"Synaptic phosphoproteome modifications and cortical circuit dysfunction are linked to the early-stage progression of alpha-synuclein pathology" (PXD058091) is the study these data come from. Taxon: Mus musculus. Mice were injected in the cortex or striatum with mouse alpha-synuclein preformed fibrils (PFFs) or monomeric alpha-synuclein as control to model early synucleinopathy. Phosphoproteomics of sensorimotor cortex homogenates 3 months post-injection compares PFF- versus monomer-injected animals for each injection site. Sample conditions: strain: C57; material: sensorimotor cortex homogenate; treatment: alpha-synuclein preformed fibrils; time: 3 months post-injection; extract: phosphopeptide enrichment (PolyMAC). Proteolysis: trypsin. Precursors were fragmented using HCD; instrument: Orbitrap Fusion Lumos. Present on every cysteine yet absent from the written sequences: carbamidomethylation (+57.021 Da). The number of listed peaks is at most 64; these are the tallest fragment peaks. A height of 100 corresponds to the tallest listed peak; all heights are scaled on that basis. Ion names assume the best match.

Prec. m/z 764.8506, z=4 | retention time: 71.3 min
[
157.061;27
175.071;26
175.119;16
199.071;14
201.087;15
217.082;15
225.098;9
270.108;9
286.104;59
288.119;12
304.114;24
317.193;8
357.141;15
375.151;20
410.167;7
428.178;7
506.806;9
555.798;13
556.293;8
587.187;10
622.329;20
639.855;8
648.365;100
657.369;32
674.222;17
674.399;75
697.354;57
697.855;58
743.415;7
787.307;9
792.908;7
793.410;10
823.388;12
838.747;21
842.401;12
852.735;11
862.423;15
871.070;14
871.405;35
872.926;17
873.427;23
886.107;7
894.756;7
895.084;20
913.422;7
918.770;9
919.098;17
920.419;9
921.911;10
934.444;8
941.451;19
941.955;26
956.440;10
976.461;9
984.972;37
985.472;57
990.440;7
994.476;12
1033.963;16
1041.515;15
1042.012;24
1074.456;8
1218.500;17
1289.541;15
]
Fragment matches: 157.061 (b2-H2O), 175.071 (b2), 175.119 (y1), 199.071 (int SE-H2O), 201.087 (int EA), 217.082 (int SE), 225.098 (int SH), 270.108 (int SEA-H2O), 286.104 (b3-H2O), 288.119 (int SEA), 304.114 (b3), 317.193 (y3), 357.141 (b4-H2O), 375.151 (b4), 428.178 (b5-H2O), 506.806 (y9-H3PO4++), 555.798 (y9++), 648.365 (y12-H3PO4++), 657.369 (y6-NH3), 674.399 (y6), 697.354 (y12++), 697.855 (y12++ M+1), 743.415 (y7-H3PO4), 792.908 (y15-H3PO4++), 793.410 (y15-H3PO4++ M+1), 823.388 (y7-H2O), 871.070 (y24+++), 871.405 (y24+++ M+1), 872.926 (y16-H3PO4++), 873.427 (y16-H3PO4++ M+1), 894.756 (y25+++), 895.084 (y25+++ M+1), 921.911 (y16++), 941.451 (y17-H3PO4++), 941.955 (y17-H3PO4++ M+1), 984.972 (y18-H3PO4++), 985.472 (y18-H3PO4++ M+1), 990.440 (y17++), 1033.963 (y18++), 1041.515 (y19-H3PO4++), 1042.012 (y19-H3PO4++ M+1)
Peptide call: SSEAAGSSSLISHCSSDPADRLS(ph)PFLAAR (99%)
PTMs: phosphorylation on S23 | Chemical formula: C123H199N38O49PS | Precursor error: +0.9 ppm | Bonds covered: 12 of 28 | Source protein: TBC1 domain family member 24 (Tbc1d24, Q3UUG6) | Location: 460-488 | Stretches of unproven order: G6-I11, C14-D17, P18-D20, R21-S23, P24-L26